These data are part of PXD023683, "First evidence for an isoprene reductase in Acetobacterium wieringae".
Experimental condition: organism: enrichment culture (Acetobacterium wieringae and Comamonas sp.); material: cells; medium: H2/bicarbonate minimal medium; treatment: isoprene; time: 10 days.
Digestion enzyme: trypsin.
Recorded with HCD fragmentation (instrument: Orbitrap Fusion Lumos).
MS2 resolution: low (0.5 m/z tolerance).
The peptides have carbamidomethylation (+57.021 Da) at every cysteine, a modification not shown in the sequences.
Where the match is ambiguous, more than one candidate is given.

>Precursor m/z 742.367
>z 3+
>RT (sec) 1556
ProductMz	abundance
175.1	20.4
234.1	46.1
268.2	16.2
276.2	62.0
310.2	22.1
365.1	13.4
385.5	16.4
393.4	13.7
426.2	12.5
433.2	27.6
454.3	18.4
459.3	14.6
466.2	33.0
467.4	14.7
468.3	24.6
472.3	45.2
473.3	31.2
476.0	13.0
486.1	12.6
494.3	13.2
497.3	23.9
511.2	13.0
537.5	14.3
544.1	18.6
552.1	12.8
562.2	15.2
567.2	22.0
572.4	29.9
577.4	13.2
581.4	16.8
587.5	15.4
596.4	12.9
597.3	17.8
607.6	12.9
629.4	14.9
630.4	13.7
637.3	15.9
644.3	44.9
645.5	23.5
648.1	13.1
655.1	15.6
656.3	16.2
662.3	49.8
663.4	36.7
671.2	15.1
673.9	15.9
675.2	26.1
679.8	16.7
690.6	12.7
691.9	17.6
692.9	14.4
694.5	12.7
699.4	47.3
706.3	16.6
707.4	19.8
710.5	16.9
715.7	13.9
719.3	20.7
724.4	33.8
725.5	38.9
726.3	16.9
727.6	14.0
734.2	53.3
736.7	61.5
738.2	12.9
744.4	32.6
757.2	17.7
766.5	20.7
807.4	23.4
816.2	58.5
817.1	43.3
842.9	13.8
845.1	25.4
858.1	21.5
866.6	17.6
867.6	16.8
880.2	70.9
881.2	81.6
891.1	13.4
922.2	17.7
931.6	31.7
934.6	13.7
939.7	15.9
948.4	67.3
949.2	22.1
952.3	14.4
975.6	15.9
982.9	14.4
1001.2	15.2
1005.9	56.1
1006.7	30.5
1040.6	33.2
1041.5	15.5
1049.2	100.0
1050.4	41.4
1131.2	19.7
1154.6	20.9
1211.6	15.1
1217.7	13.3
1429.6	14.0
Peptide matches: {"KSDYTPSRPVTNQGIDTMSK": "99%"}
Formula: C93H153N27O34S; Monoisotopic mass: 2224.0794 Da; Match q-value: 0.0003; Order not shown by the fragments: P6-R8, V10-T11, S19-K20
Fragment annotation:
y2	234.1
y3	365.1
y4	466.2
b8 2+	468.3
b4	494.3
y9 2+	497.3
b5-H2O	577.4
y5	581.4
y11 2+	597.3
b12 2+	673.9
y6	694.5
precursor-H2O 3+	736.7
b13 2+	738.2
b14 2+	766.5
y15 2+	816.2
y16 2+	866.6
b16 2+	880.2
y17 2+	948.4
y18 2+	1005.9
y19 2+	1049.2